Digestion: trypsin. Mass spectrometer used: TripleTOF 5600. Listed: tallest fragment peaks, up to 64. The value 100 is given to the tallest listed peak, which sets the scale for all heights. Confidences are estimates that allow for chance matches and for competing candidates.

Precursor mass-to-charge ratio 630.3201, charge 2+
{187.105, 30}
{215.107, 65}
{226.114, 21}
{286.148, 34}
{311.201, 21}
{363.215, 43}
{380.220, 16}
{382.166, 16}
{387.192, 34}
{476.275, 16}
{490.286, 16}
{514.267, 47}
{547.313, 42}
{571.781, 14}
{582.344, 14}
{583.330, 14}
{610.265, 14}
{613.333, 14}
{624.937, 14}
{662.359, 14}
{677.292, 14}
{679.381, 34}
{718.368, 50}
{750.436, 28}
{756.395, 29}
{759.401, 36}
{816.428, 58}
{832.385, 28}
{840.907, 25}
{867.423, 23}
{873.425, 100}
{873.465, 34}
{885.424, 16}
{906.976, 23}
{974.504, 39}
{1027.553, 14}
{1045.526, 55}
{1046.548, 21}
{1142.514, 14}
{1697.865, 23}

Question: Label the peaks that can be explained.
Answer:
ion	m/z
y9	873.43
b2	215.11
y8	816.43
y11	1045.53
y11-H2O^2	514.27
y3	363.22
y5	547.31
y10	974.50
y7	759.40
b3	286.15
b4	387.19
a2	187.11
y7^2	380.22
y4	476.28
y6	662.36
y11-H2O	1027.55

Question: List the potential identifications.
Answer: {"DVATGGPDALSTR": "99%"}

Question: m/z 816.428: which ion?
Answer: m/z 816.428, ion y8, the last 8 residues (GPDALSTR), charge 1+.